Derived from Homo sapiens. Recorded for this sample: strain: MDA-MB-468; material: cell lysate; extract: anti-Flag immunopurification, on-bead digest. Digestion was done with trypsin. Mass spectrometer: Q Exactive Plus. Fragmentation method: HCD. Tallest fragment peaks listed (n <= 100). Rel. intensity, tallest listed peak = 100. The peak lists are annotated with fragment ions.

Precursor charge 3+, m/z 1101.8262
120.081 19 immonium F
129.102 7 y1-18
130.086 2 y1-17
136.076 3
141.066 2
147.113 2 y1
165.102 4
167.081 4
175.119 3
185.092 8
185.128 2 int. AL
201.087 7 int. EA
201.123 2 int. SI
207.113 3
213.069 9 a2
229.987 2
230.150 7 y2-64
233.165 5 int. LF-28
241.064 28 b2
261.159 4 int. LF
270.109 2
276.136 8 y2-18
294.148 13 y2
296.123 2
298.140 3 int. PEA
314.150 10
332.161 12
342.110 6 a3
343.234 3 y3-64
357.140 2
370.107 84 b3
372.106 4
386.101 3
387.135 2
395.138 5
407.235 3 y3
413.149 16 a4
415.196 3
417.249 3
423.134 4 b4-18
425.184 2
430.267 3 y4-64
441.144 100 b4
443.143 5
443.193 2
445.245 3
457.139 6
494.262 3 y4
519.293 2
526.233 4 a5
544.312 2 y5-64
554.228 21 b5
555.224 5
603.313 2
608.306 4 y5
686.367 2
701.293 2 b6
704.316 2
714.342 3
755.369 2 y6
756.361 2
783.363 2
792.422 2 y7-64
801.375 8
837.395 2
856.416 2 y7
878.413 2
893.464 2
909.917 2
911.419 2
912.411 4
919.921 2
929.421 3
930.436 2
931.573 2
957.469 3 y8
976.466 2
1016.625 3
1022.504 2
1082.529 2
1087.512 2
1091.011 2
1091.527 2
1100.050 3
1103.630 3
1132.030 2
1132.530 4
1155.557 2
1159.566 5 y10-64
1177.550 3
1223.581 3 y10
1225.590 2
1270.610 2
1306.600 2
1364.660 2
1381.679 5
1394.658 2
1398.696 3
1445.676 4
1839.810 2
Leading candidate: C(+39.99)PEALFQPC(+57.02)FLGMESC(+57.02)GIHETTFNSIM(+15.99)K - possible